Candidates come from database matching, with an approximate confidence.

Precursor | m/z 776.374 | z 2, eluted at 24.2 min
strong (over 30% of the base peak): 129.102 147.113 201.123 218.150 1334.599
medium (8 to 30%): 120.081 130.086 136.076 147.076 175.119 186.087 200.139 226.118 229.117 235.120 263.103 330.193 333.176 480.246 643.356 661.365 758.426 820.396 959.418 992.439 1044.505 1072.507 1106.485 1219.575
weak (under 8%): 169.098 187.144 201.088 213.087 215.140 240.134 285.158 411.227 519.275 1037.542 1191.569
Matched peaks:
  120.081 imm. F
  129.102 y1-H2O+
  130.086 y1-NH3+
  147.113 y1+
  200.139 y2-H2O+
  201.123 a2+
  218.150 y2+
  229.117 b2+
  263.103 FD internal
  285.158 LNG internal
  333.176 y3+
  480.246 y4+
  519.275 y9++
  959.418 b9+
  1037.542 y9+
  1044.505 a10+
  1072.507 b10+
  1191.569 y11-H2O+
  1219.575 b11+
  1334.599 b12+
ID: DLNGDNRSSIFDAK
Reliability: 99%
Other possibilities: none found
Modified residues: none
Elemental formula: C64H102N20O25
Theoretical neutral mass: 1550.7325 Da
Matched intensity: 69%
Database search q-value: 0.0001
Neutral mass: 1550.733 Da

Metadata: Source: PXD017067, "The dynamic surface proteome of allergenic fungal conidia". Enzyme used for proteolysis: trypsin. Instrument | Q Exactive.